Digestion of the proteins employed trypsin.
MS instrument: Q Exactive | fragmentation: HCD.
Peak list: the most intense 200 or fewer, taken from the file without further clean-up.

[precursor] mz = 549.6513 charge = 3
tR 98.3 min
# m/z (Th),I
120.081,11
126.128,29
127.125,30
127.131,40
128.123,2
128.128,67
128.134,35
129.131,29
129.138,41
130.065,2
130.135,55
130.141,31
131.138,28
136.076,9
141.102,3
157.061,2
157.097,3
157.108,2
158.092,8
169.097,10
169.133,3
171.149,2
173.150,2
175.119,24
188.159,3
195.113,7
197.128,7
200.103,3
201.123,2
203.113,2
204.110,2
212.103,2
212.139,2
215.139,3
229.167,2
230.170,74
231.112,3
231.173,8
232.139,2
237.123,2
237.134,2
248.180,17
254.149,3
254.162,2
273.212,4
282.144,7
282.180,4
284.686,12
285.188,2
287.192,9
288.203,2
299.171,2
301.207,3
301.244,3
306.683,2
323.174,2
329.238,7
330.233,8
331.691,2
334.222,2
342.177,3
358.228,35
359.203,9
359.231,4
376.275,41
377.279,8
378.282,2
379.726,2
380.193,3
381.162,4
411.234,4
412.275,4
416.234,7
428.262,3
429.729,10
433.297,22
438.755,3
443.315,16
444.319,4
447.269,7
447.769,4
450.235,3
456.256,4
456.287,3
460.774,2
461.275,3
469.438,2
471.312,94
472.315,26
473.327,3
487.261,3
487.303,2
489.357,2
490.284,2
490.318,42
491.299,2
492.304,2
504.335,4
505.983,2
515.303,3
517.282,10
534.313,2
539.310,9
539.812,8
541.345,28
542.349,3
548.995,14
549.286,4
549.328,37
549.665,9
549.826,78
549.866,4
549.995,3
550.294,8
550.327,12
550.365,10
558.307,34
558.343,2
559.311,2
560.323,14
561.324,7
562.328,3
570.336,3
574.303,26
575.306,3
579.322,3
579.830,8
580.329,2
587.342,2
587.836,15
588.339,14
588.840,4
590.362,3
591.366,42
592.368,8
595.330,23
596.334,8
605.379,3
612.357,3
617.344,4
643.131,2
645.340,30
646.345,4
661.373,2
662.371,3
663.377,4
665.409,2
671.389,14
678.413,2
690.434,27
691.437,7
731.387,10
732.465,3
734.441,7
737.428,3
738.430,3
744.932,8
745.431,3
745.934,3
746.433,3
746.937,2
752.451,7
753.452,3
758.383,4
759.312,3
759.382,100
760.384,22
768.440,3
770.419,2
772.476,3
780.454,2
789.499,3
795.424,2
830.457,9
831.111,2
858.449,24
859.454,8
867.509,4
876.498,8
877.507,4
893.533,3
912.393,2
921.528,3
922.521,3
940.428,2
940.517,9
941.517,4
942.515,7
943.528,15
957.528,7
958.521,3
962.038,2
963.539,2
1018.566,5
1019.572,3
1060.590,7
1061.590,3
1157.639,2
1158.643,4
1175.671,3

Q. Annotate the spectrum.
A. y1 at 376.275 | y2 at 433.297 | y3 at 490.318 | y4 at 591.366 | y5 at 690.434 | y6 at 789.499 | b1 at 301.207 | b2 at 416.234 | b3 at 517.282 | b4 at 574.303 | b5 at 645.340 | b6 at 759.382 | b7 at 858.449 | b8 at 957.528 | b10 at 1157.639 | y6-NH3 at 772.476 | a1 at 273.212 | a5 at 617.344 | a6 at 731.387 | a7 at 830.457 | GANV internal at 342.177 | intact tag at 230.170 | reporter at 126.128 | reporter at 127.125 | reporter at 127.131 | reporter at 128.123 | reporter at 128.128 | reporter at 128.134 | reporter at 129.131 | reporter at 129.138 | reporter at 130.135 | reporter at 130.141 | reporter at 131.138 | intact tag 13C at 231.173 | y1 13C at 377.279 | y1 13C2 at 378.282 | b4 13C at 575.306 | y4 13C at 592.368 | b5 13C at 646.345 | y5 13C at 691.437 | b6 13C at 760.384 | b7 13C at 859.454

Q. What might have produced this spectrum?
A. [TMT6plex]-ADTGANVVVTGGK[TMT6plex]
Probability correct: 99%